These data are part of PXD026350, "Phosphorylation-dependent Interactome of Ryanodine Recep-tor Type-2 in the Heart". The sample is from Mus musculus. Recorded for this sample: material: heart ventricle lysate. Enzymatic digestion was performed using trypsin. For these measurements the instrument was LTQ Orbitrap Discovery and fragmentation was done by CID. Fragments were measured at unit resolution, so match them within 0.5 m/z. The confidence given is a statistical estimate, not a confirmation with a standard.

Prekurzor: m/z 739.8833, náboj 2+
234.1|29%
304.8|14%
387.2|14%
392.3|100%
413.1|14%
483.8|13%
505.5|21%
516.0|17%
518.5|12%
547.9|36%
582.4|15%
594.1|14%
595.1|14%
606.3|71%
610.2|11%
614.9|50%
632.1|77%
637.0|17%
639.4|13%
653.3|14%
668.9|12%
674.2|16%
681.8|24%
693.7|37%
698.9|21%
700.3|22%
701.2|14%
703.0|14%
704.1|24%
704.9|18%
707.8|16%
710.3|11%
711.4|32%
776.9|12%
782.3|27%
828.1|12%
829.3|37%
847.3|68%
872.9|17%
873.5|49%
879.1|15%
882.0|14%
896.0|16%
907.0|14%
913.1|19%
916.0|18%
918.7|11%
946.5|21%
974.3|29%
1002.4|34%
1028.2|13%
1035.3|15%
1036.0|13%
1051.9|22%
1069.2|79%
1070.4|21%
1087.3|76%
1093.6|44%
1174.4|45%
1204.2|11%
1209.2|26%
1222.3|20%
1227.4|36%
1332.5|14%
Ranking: {"(+57.02)-GAAEM(+15.99)VLQTISASK": 0.70}
Precursor neutral mass: 1477.752 Da
Fragment matches:
- 234.1: y2
- 392.3: y4
- 606.3: y6
- 632.1: b6
- 847.3: y8
- 873.5: b8
- 946.5: y9
- 974.3: b9
- 1087.3: b10
- 1093.6: y10
- 1174.4: b11
- 1332.5: b13